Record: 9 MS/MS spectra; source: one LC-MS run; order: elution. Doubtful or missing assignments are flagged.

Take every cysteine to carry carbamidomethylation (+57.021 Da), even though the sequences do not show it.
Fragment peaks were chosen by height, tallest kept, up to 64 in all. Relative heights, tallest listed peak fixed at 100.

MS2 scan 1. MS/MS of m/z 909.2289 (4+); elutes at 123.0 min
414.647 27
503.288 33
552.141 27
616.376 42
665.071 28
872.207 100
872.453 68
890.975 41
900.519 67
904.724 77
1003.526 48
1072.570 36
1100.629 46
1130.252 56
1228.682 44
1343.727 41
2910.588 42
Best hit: FPTAHAFLTRPYSTESSKGPIDGASLANVIAEKR via the M+2 peak [low]
Neutral mass: 3632.886 Da (M+2 peak)
Peak labels:
mz,ion
503.288,y4
616.376,y5
900.519,y8
1072.570,y30 3+
1100.629,y10
1228.682,y12
1343.727,y13

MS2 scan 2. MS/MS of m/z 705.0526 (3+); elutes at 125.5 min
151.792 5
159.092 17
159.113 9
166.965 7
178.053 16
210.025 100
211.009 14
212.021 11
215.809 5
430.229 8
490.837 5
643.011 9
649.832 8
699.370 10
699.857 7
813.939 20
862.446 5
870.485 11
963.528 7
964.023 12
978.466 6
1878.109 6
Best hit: SVWLTKVNLPDVNRWER via the M+1 peak [high]
Molecular formula: C96H150N28O26 | Neutral mass: 2112.136 Da (M+1 peak) | Residues the ladder does not order: S1-V2, T5-K6, N8-D11, V12-R17
Peak labels:
mz,ion
159.092,imm. W
159.113,a2
430.229,y6 2+
649.832,y10 2+
699.370,y11 2+
813.939,y13 2+
870.485,y14 2+
963.528,y15 2+
964.023,y15 2+ iso1

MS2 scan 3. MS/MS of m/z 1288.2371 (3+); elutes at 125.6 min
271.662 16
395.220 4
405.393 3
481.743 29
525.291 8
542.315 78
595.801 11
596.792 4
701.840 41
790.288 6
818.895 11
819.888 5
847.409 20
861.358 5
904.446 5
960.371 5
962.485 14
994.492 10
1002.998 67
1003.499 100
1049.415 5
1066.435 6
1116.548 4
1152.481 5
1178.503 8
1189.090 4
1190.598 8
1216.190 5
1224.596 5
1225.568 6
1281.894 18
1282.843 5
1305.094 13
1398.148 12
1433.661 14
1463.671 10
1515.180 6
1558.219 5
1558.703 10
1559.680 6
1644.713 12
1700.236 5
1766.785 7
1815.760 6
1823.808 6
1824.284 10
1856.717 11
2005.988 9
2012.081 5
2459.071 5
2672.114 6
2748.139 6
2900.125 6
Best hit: TLDNEGDSYAWCAEQ(deam)DPTLGPHPDLDASFDPNRR via the M+2 peak [high]
Molecular formula: C164H238N46O61S | Neutral mass: 3861.689 Da (M+2 peak) | Residues the ladder does not order: T1-L2, D3-E5, G6-D7, C12-D16, P17-L19, P21-H22, P23-D24, L25-D26, A27-D30, P31-R34
Peak labels:
mz,ion
271.662,y4 2+
481.743,y8 2+
525.291,y4-NH3
542.315,y4
595.801,y10 2+
701.840,y12 2+
818.895,y14 2+
847.409,y15 2+
962.485,y8
994.492,y18-NH3 2+
1002.998,y18 2+
1003.499,y18 2+ iso1
1049.415,b10-NH3
1066.435,b10
1190.598,y10
1216.190,y32 3+
1281.894,precursor-NH3 3+
1305.094,y23 2+
1398.148,y24 2+
1433.661,y25 2+
1515.180,y26 2+
1558.703,y27 2+
1644.713,y29 2+
1700.236,y30-H2O 2+
1823.808,y32 2+
1856.717,b16

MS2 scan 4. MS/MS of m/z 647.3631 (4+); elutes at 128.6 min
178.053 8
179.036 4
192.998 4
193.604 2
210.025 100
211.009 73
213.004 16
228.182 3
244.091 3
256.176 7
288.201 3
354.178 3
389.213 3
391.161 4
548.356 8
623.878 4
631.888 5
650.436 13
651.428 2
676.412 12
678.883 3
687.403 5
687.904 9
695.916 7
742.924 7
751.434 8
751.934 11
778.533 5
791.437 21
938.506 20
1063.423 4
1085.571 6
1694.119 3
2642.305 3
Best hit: RVPALLKPQQGGQQFFN(deam)QFLIR [high]
Molecular formula: C120H188N34O30 | Neutral mass: 2585.423 Da | Residues the ladder does not order: R1-V2, P3-L6, P8-Q13, F19-L20, I21-R22
Peak labels:
mz,ion
228.182,a2
256.176,b2
288.201,y2
354.178,internal-PQQ
391.161,internal-FN(deam)Q
548.356,y4
650.436,b6
676.412,y5
678.883,b13-NH3 2+
687.403,b13 2+
742.924,b14-NH3 2+
751.434,b14 2+
751.934,b14 2+ iso1
778.533,b7
791.437,y6
938.506,y7
1085.571,y8

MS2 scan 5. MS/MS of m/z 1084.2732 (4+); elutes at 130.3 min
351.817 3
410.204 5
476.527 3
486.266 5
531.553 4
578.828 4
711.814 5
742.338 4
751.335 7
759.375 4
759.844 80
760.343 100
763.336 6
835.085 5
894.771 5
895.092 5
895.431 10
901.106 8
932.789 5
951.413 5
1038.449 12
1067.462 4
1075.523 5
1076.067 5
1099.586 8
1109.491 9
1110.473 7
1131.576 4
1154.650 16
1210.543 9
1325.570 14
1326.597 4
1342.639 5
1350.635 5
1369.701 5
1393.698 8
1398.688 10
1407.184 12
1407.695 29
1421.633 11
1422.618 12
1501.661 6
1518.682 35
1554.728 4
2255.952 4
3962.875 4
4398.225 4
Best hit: IPFQGYDMDRFLAQQKGTPYGAQSLPPNTASSTMEEAQR via the M+3 peak [high]
Molecular formula: C188H288N52O62S2 | Neutral mass: 4333.064 Da (M+3 peak) | Residues the ladder does not order: I1-Q4, G5-D9, R10-A13, Q14-S24, P27-N28, S32-T33, M34-R39
Peak labels:
mz,ion
410.204,internal-PPNT
486.266,b4
751.335,y14-NH3 2+
759.844,y14 2+
760.343,y14 2+ iso1
763.336,y6
951.413,y8
1038.449,y9
1067.462,b9
1109.491,y10
1210.543,y11
1350.635,b24 2+
1398.688,b25-NH3 2+
1407.184,b25 2+
1407.695,b25 2+ iso1
1421.633,y13
1501.661,y14-NH3
1518.682,y14
1554.728,b13

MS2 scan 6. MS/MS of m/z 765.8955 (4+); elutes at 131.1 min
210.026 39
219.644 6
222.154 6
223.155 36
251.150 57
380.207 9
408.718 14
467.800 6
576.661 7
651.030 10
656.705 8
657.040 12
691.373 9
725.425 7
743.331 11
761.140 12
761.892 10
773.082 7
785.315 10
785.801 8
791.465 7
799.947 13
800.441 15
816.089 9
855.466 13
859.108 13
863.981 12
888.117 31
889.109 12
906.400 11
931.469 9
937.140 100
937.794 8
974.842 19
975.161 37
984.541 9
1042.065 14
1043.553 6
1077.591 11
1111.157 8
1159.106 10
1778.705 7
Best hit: HLFSEEYADQLQSIIAIREERELNR via the M+1 peak [very high]
Molecular formula: C133H211N39O44 | Neutral mass: 3059.553 Da (M+1 peak) | Residues the ladder does not order: Q10-L11, S13-E19, E20-R25
Peak labels:
mz,ion
223.155,a2
251.150,b2
380.207,b3-H2O
408.718,y6 2+
656.705,y16 3+
657.040,y16 3+ iso1
691.373,y11-NH3 2+
743.331,b6
761.140,precursor-H2O 4+
773.082,y19 3+
799.947,y13 2+
800.441,y13 2+ iso1
816.089,y20 3+
855.466,y14-NH3 2+
859.108,y21 3+
863.981,y14 2+
888.117,y22 3+
906.400,b7
937.140,y23 3+
974.842,y24 3+
984.541,y16 2+
1042.065,y17 2+
1077.591,y18 2+
1159.106,y19 2+

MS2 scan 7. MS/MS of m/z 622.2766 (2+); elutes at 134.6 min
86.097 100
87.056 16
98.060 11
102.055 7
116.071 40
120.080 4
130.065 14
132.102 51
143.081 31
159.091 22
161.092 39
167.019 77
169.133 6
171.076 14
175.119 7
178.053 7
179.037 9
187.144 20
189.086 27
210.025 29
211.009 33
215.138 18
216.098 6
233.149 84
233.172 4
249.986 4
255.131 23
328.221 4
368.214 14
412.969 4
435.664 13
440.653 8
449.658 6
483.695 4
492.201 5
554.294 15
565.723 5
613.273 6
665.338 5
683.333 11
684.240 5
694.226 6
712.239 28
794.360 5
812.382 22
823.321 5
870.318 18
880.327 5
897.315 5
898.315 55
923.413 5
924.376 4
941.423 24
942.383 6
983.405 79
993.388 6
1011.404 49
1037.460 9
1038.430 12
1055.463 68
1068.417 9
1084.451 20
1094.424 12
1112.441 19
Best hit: STNEEEWLTL plus a sodium ion in place of a proton (+21.982 Da), site not determined [high]
Neutral mass: 1242.539 Da
Peak labels:
mz,ion
86.097,imm. L/I
87.056,imm. N
102.055,imm. E
132.102,y1
159.091,imm. W
161.092,a2
171.076,b2-H2O
189.086,b2
215.138,y2-H2O
216.098,internal-TN
233.149,y2
328.221,y3-H2O
613.273,precursor-H2O 2+
683.333,y5
684.240,a6
694.226,b6-H2O
712.239,b6
794.360,y6-H2O
812.382,y6
870.318,a7
898.315,b7
923.413,y7-H2O
941.423,y7
983.405,a8
993.388,b8-H2O
1011.404,b8
1037.460,y8-H2O
1038.430,y8-NH3
1055.463,y8
1084.451,a9
1112.441,b9

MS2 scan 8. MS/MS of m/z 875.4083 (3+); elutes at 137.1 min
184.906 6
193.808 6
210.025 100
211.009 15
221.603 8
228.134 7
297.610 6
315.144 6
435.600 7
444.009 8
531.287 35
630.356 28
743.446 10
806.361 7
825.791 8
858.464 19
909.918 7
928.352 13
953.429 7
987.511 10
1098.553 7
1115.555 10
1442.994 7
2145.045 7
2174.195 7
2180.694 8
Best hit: WAYAWQFPAEEEQEDIVGAVER via the M+1 peak [high]
Molecular formula: C120H167N29O38 | Neutral mass: 2623.203 Da (M+1 peak) | Residues the ladder does not order: W1-Q6, P8-E12, G18-R22
Peak labels:
mz,ion
228.134,internal-VGA
531.287,y5
630.356,y6
743.446,y7
806.361,b6
858.464,y8
953.429,b7
987.511,y9
1098.553,y10-NH3
1115.555,y10

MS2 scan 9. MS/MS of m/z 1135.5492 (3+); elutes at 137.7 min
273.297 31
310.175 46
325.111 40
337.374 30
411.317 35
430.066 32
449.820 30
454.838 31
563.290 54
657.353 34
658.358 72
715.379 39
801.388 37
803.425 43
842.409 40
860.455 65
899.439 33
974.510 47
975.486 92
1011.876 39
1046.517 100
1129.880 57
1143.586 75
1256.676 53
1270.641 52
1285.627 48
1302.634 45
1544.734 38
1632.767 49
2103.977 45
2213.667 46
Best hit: IRTWEDAATVLDCTVEELQQAN(deam)GHAALTYK [high]
Molecular formula: C147H230N40O51S | Neutral mass: 3403.626 Da | Residues the ladder does not order: I1-D6, A7-V10, D12-T14, V15-L18, H24-T28, Y29-K30
Peak labels:
mz,ion
310.175,y2
563.290,b10-H2O 2+
801.388,b6
803.425,y7
860.455,y8
975.486,y9
1046.517,y10
1129.880,precursor-NH3 3+
1143.586,b10
1256.676,b11
1285.627,y12-NH3
1302.634,y12
1632.767,b14

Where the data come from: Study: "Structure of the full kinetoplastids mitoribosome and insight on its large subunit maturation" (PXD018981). Organisms in this study: Leishmania tarentolae and Trypanosoma cruzi cruzi. The proteins had been digested by trypsin. Acquisition was done on Q Exactive.